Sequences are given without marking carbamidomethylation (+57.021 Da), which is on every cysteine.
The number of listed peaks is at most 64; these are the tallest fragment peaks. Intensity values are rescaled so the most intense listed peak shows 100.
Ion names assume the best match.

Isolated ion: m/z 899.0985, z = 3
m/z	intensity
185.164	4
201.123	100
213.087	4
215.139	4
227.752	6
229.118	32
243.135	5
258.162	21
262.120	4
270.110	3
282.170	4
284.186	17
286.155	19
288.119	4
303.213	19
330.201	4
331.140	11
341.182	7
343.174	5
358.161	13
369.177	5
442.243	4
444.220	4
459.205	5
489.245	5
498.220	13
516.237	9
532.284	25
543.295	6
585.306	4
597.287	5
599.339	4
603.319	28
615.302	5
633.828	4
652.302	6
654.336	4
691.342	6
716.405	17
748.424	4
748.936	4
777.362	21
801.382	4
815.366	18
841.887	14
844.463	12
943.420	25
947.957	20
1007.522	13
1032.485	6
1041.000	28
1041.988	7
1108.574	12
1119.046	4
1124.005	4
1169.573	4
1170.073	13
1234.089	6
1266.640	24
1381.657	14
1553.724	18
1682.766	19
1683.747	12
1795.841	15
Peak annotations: 201.123 (a2+), 215.139 (internal IE-CO), 229.118 (b2+), 243.135 (internal IE), 258.162 (internal VW-CO), 270.110 (internal ETG-H2O), 286.155 (internal VW), 288.119 (internal ETG), 303.213 (y2+), 343.174 (internal GVW), 358.161 (b3+), 442.243 (internal GVWV), 459.205 (b4+), 498.220 (b5-H2O+), 516.237 (b5+), 532.284 (y5+), 585.306 (y6-H2O+), 597.287 (b6-H2O+), 603.319 (y6+), 615.302 (b6+), 633.828 (y12++), 691.342 (y13++), 716.405 (y7+), 777.362 (y15++), 801.382 (b7+), 841.887 (y16++), 844.463 (y8+), 947.957 (y18++), 1007.522 (y9+), 1032.485 (y19-NH3++), 1041.000 (y19++), 1108.574 (y10+), 1119.046 (y21++), 1169.573 (y22++), 1234.089 (y23++), 1266.640 (y12+), 1381.657 (y13+), 1553.724 (y15+), 1682.766 (y16+), 1795.841 (y17+)
Assignment: DIETGVWVLEGDDGTTYQLAGGDRK
Confidence: 99%
Modifications: none | Calculated monoisotopic mass: 2694.2773 Da | Intensity explained: 76% | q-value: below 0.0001 | Protein: Uncharacterized protein (MXAN_3286, Q1D788) | Measured neutral mass: 2694.274 Da | Residues the ladder does not order: D1-I2, G11-D12, G14-T15, G21-D23, R24-K25

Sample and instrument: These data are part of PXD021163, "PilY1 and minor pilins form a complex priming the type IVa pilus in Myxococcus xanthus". Sample organism: Myxococcus xanthus DK 1622. Sample conditions: strain: DK1622 derivative. Peptides were generated by digestion with trypsin. Instrument = Q Exactive.